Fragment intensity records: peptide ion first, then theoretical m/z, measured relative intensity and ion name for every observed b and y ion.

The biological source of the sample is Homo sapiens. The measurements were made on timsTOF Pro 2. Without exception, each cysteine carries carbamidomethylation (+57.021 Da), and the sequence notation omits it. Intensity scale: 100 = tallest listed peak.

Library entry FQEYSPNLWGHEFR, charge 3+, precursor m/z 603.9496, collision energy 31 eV
276.134 48 b2
322.187 23 y2
405.177 14 b3
451.230 26 y3
472.741 27 y7 2+
529.762 24 y8 2+
568.240 17 b4
578.288 50 y9 2+
588.289 11 y4
621.804 100 y10 2+
645.310 46 y5
655.272 17 b5
680.309 9 b11 2+
703.336 30 y11 2+
752.325 14 b6
767.857 51 y12 2+
818.365 9 b13 2+
831.390 71 y6
831.887 20 y13 2+
866.368 25 b7
944.474 53 y7
979.452 17 b8
1058.517 16 y8
1155.569 3 y9
1242.601 41 y10

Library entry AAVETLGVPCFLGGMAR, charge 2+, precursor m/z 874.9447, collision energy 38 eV
242.150 91 b3
246.156 71 y2
371.193 53 b4
472.240 68 b5
491.239 56 y5
585.324 51 b6
604.324 36 y6
642.346 61 b7
741.414 100 b8
751.392 81 y7
911.423 32 y8
998.498 47 b10
1008.475 91 y9
1107.544 11 y10
1145.566 53 b11
1164.565 10 y11
1277.649 48 y12
1315.672 37 b13
1378.697 24 y13
1574.771 25 b16

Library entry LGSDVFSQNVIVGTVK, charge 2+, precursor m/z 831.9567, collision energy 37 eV
246.181 29 y2
347.229 22 y3
373.172 100 b4
404.250 47 y4
472.240 67 b5
503.319 37 y5
616.403 53 y6
619.309 39 b6
706.341 50 b7
715.471 17 y7
829.514 29 y8
834.399 28 b8
948.442 15 b9
957.573 16 y9
1044.605 53 y10
1047.510 54 b10
1160.595 31 b11
1191.673 14 y11
1259.663 14 b12
1290.742 21 y12
1316.684 17 b13
1417.732 23 b14
1549.822 15 y15

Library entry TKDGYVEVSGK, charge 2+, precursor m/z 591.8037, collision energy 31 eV
204.134 9 y2
230.150 17 b2
291.166 8 y3
345.177 9 b3
390.235 36 y4
519.277 15 y5
565.262 7 b5
618.346 17 y6
664.330 14 b6
781.409 8 y7
793.373 1 b7
838.430 24 y8
892.441 13 b8
953.457 100 y9
979.473 3 b9
1036.495 5 b10
1081.552 4 y10

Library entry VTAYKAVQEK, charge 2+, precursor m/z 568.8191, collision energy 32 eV
435.224 80 b4
563.319 38 b5
574.320 100 y5
634.356 61 b6
702.414 66 y6
861.483 50 b8
865.478 16 y7
936.515 41 y8
990.525 40 b9
1037.563 44 y9

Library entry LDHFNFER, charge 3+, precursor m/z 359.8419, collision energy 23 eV
257.126 28 b4 2+
304.162 6 y2
366.177 40 b3
425.204 46 y6 2+
451.230 56 y3
482.717 68 y7 2+
513.246 35 b4
565.273 69 y4
627.289 17 b5
712.341 100 y5

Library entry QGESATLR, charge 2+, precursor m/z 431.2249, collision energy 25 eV
288.203 18 y2
315.130 16 b3
389.251 45 y3
402.162 12 b4
460.288 65 y4
473.199 17 b5
547.320 100 y5
676.362 40 y6
733.384 60 y7

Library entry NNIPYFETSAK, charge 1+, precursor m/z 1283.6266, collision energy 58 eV
229.093 100 b2
342.177 42 b3
406.230 64 y4
535.272 31 y5
602.293 34 b5
682.341 21 y6
749.362 24 b6
845.404 16 y7
878.404 45 b7
942.457 59 y8
979.452 71 b8
1055.541 24 y9
1137.521 22 b10

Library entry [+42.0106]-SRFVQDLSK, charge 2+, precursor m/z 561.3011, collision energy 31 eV
347.229 26 y3
462.256 33 y4
532.288 56 b4
590.314 51 y5
660.346 45 b5
689.383 42 y6
775.373 100 b6
888.457 42 b7
975.489 31 b8
992.552 44 y8

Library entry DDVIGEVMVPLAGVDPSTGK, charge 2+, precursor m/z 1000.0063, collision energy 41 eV
330.130 51 b3
392.214 53 y4
443.214 39 b4
489.267 45 y5
500.235 71 b5
604.294 58 y6
629.278 100 b6
728.346 43 b7
760.384 35 y8
831.421 17 y9
859.387 55 b8
944.505 14 y10
958.455 85 b9
1041.557 60 y11
1140.626 28 y12
1239.629 29 b12
1271.666 39 y13
1370.735 16 y14
1395.719 29 b14
1499.777 7 y15
1556.799 28 y16

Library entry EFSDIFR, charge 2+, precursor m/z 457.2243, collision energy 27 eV
277.118 6 b2
322.187 21 y2
435.271 27 y3
550.298 29 y4
637.330 100 y5
784.399 33 y6